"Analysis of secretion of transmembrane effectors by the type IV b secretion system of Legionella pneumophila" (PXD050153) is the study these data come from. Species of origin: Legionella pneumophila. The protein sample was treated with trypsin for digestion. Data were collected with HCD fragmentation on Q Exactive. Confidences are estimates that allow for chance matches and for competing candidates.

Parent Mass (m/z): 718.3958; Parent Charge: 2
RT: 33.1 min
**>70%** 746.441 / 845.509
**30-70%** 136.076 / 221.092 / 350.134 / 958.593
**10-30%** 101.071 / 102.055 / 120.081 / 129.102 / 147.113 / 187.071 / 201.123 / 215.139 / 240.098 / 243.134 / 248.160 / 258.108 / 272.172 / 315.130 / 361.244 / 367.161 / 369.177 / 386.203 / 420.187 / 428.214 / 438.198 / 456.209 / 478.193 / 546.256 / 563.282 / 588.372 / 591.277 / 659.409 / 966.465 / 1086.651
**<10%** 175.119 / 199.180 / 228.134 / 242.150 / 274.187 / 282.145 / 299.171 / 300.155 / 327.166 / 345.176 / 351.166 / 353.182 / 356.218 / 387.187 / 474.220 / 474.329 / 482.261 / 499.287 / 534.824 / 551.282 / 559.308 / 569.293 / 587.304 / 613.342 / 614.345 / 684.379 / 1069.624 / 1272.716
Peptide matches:
1. YGEQLVSANLLTK [0.99]
Modified residues: none | Calculated monoisotopic mass: 1434.7718 Da | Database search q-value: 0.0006 | Measured neutral mass: 1434.777 Da | Order not shown by the fragments: none
Peaks accounted for: y1 +K (147.113), y2 +T (248.160), y3 +L (361.244), y4 +L (474.329), y5 +N (588.372), y6 +A (659.409), y7 +S (746.441), y8 +V (845.509), y9 +L (958.593), y10 +Q (1086.651), y12 +GE (1272.716), b2 +YG (221.092), b3 +E (350.134), b4 +Q (478.193), b5 +L (591.277), y1-H2O (129.102), y10-NH3 (1069.624), y10-H2O++ (534.824), a5 (563.282), GE internal (187.071), LT internal (215.139), NL internal (228.134), EQ-H2O internal (240.098), QL internal (242.150), EQ internal (258.108), ANL internal (299.171), GEQ internal (315.130), SANL internal (386.203), GEQL internal (428.214), Q immonium (101.071), E immonium (102.055), Y immonium (136.076)